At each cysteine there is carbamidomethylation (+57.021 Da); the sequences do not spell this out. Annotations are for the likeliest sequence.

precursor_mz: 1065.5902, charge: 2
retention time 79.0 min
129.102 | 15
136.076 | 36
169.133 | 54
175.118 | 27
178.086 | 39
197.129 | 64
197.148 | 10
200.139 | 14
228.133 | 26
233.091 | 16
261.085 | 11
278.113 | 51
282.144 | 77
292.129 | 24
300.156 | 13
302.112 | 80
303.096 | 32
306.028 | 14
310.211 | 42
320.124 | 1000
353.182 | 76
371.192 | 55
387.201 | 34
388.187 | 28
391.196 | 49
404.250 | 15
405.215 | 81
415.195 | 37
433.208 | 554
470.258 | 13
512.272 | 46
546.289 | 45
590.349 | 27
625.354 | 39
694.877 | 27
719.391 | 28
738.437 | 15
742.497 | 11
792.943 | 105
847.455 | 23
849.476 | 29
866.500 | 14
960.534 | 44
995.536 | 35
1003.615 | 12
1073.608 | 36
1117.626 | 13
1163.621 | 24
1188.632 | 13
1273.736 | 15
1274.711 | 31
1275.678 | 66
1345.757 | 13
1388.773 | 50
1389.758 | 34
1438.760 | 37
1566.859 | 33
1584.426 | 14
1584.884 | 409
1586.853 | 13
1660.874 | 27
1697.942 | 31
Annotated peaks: b2 (320.124), b3 (433.208), y14 (1584.884), y14^2 (792.943), a3 (405.215), b2-H2O (302.112), int. LQE-H2O (353.182), y11 (1275.678), int. PV (197.129), int. LQE (371.192), int. PV-CO (169.133), y12 (1388.773), int. PVLSD (512.272), b4 (546.289), y8 (960.534), int. IPV (310.211), a1 (178.086), int. PVLSDI (625.354), b3-H2O (415.195), y9 (1073.608), Imm-Y (136.076), y14-H2O (1566.859), b2-NH3 (303.096), y15 (1697.942), y15^2 (849.476), y6 (719.391), y5 (590.349), y12^2 (694.877), int. NI (228.133), a2 (292.129), y7 (847.455), y1-H2O (129.102), y3 (404.250), int. NI-CO (200.139), int. DILQ (470.258), y10 (1188.632)
Peptide matches:
1. (ac)-YNIIPVLSDILQESVKEK | moderate

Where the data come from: The material is from Homo sapiens. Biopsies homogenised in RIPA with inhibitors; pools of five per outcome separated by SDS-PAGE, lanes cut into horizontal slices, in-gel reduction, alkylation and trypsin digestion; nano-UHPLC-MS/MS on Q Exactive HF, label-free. Digestion: trypsin. Instrument for these spectra: Q Exactive HF.